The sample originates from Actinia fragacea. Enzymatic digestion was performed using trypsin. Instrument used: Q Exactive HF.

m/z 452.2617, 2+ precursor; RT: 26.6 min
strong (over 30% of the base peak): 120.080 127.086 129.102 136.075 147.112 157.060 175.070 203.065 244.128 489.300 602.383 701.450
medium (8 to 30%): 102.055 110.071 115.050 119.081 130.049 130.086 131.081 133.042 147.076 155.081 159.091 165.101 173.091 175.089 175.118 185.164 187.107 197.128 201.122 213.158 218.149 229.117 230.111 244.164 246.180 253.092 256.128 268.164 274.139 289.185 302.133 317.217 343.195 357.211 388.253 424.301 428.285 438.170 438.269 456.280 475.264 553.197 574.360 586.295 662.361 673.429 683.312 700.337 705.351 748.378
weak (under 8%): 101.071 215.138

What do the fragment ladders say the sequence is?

In neutral form, the 2+ precursor at m/z 452.2617 has a mass of 902.509 Da.

y ladder from the C-terminus, baseline water + proton = 19.018:
y1 147.112: +128.094 = K
y2 246.180: +99.068 = V
y3 317.217: +71.037 = A
y4 388.253: +71.036 = A
y5 489.300: +101.047 = T
y6 602.383: +113.083 = L/I
y7 701.450: +99.067 = V
From the last y ion to the whole peptide (MH+): 202.07 = perhaps A + M, or D + S (order unknown)

Starting from a proton (1.007), the b series reads from the N-terminus:
b2 203.065: +202.058 = perhaps A + M, or D + S (order unknown)
b3 302.133: +99.068 = V

Partial sequence: <gap 202.058>VLTAAVK. Leu and Ile weigh the same, so both are written L.

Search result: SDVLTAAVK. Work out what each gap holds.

202.058 = SD (calculated 202.059)
Calculated mass 902.507 Da; observed 902.509 Da.

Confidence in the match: 0.99
Annotation: 129.10 y1-H2O; 130.09 y1-NH3; 147.11 y1; 175.07 a2; 203.07 b2; 244.13 int(TAA); 246.18 y2; 274.14 a3; 302.13 b3; 317.22 y3; 343.20 int(TAAV); 357.21 int(LTAA); 388.25 y4; 489.30 y5; 602.38 y6; 701.45 y7